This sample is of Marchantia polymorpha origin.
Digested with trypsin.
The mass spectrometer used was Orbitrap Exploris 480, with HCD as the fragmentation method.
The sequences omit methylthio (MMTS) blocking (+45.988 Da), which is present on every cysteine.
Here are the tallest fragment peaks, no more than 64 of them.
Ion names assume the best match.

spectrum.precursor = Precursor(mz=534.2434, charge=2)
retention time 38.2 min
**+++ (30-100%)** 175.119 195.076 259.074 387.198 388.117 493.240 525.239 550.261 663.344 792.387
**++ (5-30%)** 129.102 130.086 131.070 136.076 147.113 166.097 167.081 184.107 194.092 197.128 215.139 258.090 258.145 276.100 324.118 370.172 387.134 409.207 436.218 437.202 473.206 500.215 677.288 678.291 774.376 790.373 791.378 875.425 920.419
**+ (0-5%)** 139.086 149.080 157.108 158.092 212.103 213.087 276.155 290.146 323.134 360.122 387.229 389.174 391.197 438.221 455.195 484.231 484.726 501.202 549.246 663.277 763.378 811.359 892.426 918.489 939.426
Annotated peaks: 136.076 -> imm Y | 157.108 -> y1-H2O | 158.092 -> y1-NH3 | 175.119 -> y1 | 212.103 -> b2-CH4SO | 213.087 -> internal-PD | 258.090 -> b2-H2O | 259.074 -> b2-NH3 | 276.100 -> b2 | 290.146 -> y2 | 370.172 -> y3-NH3 | 387.134 -> b3-H2O | 387.198 -> y3 | 388.117 -> b3-NH3 | 500.215 -> b4-H2O | 501.202 -> b4-NH3 | 525.239 -> prec-H2O++ | 550.261 -> y4 | 663.277 -> b5-H2O | 663.344 -> y5 | 774.376 -> y6-H2O | 792.387 -> y6 | 875.425 -> y7-CH4SO | 939.426 -> y7
First choice: QM(ox)EIYPDR, 99%
Modified residues: oxidation on M2
Precursor mass error: -2.9 ppm
Explained intensity: 63%
Cleavages seen: 7 of 7
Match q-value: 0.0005
Measured neutral mass: 1066.472 Da
Residues the ladder does not order: none